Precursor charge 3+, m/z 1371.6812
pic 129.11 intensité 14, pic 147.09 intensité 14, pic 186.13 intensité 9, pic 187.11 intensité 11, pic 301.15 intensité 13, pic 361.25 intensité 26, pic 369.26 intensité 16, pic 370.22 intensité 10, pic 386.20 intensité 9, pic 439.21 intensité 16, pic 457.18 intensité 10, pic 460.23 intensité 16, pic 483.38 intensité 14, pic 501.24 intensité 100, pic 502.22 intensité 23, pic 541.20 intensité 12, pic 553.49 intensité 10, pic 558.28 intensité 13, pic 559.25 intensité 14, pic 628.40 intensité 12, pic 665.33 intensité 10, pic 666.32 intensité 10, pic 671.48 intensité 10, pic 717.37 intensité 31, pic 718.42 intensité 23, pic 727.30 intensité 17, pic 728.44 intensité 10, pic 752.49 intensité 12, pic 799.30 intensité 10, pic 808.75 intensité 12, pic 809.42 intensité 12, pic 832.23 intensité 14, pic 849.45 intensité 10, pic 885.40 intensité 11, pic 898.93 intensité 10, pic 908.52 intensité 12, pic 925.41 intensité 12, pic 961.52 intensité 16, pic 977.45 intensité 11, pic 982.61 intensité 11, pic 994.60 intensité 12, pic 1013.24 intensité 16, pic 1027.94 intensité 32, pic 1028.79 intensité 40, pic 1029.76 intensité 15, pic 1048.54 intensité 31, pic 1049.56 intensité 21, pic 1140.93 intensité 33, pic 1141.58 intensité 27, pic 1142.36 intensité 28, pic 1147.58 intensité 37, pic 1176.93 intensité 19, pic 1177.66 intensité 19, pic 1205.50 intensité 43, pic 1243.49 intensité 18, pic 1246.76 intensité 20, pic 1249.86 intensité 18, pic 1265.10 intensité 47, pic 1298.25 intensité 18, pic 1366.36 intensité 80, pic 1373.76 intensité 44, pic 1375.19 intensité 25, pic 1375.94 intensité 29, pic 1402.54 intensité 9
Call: GKAEDPEGTTEQETGGSSAPEPLEVIKEVVSEDGTVVTIK (near certain)
Modifications: none
Share of listed intensity explained: 43%
Bonds covered: 19 of 39
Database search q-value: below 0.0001
From protein: Kelch domain-containing protein 4 (Klhdc4, Q921I2)
Location: 360-399
Protein's organism: Mus musculus
Order not shown by the fragments: G1-K2, A3-E4, P6-E7, G8-T9, T10-E11, Q12-S18, P20-E21, P22-I26, K27-E28, E32-D33, G34-T35, T38-I39
Annotated peaks: 147.09 -> y1+, 361.25 -> y3+, 460.23 -> y4+, 559.25 -> y5+, 717.37 -> y7+, 961.52 -> y9+, 1048.54 -> y10+, 1147.58 -> y11+, 1246.76 -> y12+, 752.49 -> y14++, 1027.94 -> y19++, 1140.93 -> y21++, 1176.93 -> y22++, 186.13 -> b2+, 386.20 -> b4+, 501.24 -> b5+, 727.30 -> b7+, 885.40 -> b9+, 558.28 -> b11++, 369.26 -> b4-NH3+, 129.11 -> y1-H2O+ or b3++, 1243.49 -> b12+ or y36+++, 502.22 -> b5+ M+1, 728.44 -> b7+ M+1, 1049.56 -> y10+ M+1

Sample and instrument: Biological source: Mus musculus. The digestion used trypsin. The instrument in this experiment was Orbitrap Fusion; ions were fragmented by HCD. Expect fragment mass errors of up to 0.5 m/z.